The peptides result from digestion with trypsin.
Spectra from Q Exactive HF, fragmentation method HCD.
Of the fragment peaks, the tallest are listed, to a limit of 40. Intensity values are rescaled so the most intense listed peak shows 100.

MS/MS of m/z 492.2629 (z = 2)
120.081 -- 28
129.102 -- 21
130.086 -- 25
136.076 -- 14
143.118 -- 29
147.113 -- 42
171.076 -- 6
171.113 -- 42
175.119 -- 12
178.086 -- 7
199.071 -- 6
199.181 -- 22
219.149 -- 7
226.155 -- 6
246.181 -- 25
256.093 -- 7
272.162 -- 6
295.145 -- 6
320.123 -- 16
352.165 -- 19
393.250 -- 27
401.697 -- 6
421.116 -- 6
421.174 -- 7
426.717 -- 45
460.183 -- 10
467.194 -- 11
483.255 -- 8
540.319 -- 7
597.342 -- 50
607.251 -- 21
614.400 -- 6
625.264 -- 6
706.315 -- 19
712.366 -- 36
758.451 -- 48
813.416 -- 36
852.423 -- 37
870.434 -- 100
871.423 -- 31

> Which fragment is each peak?
y1 +K 147.113; y2 +V 246.181; y3 +F 393.250; y4 +F 540.319; y5 +G 597.342; y6 +D 712.366; y7 +T 813.416; y8 +G 870.434; b2 +LG 171.113; b3 +T 272.162; y1-H2O 129.102; y1-NH3 130.086; y8-H2O 852.423; y8-H2O 2+ 426.717; a2 143.118; prec-H2O 2+ 483.255; FF internal 295.145; DGF internal 320.123; GFF internal 352.165; TDGF internal 421.174; DGFF internal 467.194; imm(F) 120.081

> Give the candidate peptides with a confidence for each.
LGTDGFFVK
Confidence: 99%
Could also be: nothing close

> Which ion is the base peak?
Peak m/z 870.434 -> y8: the last 8 residues (GTDGFFVK), charge 1+.

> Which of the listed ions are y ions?
y1, y2, y3, y4, y5, y6, y7 and y8.

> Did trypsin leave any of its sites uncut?
None.